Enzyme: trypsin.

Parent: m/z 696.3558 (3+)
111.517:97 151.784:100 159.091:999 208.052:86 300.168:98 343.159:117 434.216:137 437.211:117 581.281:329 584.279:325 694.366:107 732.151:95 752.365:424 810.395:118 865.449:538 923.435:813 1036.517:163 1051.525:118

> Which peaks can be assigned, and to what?
434.216,y3
581.281,y4
694.366,y5
923.435,y7
1036.517,y8
437.211,b4
584.279,b5
752.365,b7
865.449,b8
1051.525,b9
300.168,internal LW
343.159,internal LND
159.091,W immonium

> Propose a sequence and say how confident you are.
AHDLFPALWLNDLFMQR
Confidence in the match: 99%

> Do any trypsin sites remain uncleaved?
Count: 0.

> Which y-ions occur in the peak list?
y3, y4, y5, y7 and y8.